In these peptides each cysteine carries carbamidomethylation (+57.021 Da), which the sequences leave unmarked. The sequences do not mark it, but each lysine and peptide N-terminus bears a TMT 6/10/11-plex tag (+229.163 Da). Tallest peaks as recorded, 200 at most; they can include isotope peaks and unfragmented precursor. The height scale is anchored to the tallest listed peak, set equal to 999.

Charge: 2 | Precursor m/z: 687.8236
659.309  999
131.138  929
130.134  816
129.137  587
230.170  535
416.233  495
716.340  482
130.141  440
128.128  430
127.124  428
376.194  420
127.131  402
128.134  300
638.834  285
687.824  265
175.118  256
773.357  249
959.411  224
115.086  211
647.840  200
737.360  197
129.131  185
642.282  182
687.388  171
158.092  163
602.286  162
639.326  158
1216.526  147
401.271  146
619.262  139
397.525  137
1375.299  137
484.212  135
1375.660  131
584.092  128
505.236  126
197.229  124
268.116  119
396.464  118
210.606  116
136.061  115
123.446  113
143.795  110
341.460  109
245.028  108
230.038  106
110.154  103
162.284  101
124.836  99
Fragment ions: 175.118 -> y1 +R, 376.194 -> y4 +GSG, 505.236 -> y5 +E, 602.286 -> y6 +P, 659.309 -> y7 +G, 959.411 -> y10 +QGD, 416.233 -> b2 +AD, 716.340 -> b5 +QGD, 773.357 -> b6 +G, 158.092 -> y1-NH3, 642.282 -> y7-NH3, 687.824 -> parent^2+, 230.170 -> cleaved tag, 127.124 -> reporter ion, 127.131 -> reporter ion, 128.128 -> reporter ion, 128.134 -> reporter ion, 129.131 -> reporter ion, 129.137 -> reporter ion, 130.134 -> reporter ion, 130.141 -> reporter ion, 131.138 -> reporter ion
ID: ADQGDGPEGSGR
Estimated confidence: firm, 99%
Close rivals: none
PTMs: only the fixed ones | Calculated mass: 1373.6374 Da | Precursor mass error: -3.5 ppm | Intensity explained: 71% | Species: Homo sapiens | Measured neutral mass: 1373.633 Da | Stretches of unproven order: A1-D2, Q3-D5, G9-G11

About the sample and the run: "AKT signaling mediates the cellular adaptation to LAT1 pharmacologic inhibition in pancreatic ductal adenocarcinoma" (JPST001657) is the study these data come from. This one is from Homo sapiens. The sample: strain: MIA PaCa-2; material: cells. The peptides result from digestion with trypsin. Mass spectrometer: Q Exactive.